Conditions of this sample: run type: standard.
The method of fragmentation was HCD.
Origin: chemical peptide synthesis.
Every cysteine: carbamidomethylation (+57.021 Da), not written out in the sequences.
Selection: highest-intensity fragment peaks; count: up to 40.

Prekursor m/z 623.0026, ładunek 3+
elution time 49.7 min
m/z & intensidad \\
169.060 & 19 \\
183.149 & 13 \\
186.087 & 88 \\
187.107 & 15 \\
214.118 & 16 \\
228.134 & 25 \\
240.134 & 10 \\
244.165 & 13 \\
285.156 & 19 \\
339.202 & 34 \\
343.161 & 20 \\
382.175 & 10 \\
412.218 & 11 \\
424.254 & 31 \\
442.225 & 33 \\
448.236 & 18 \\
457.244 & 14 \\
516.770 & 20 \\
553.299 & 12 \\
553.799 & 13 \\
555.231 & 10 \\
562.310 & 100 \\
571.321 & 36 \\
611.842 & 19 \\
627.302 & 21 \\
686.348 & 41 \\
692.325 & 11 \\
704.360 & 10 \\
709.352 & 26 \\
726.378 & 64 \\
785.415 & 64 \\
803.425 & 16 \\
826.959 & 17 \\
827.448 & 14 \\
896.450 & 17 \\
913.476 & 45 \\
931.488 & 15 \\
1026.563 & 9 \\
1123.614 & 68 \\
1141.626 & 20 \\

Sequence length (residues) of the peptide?
17 amino acid residues.

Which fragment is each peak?
169.060  b2-NH3
186.087  b2
214.118  int NV
228.134  int NL
244.165  y2
285.156  b3
339.202  int PLQ
343.161  int NLD
382.175  b4-NH3
424.254  y4-H2O
457.244  y8-H2O++
553.299  int PLQVD
562.310  y10-H2O++
571.321  y10++
611.842  y11-H2O++
627.302  b6
686.348  y6-H2O
704.360  y6
709.352  b7-NH3
726.378  b7
785.415  y7-H2O
803.425  y7
913.476  y8-H2O
931.488  y8
1026.563  y9-H2O
1123.614  y10-H2O
1141.626  y10

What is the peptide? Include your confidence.
ANVNLDVPLQVDFPTPK
Confidence: 99%

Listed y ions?
y2, y6, y7, y8 and y10.

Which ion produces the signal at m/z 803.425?
mz=803.425; ion=y7; description=the last 7 residues (VDFPTPK), charge 1+

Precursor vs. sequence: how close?
The calculated value is m/z 623.0035, and the resulting error is -1.5 ppm.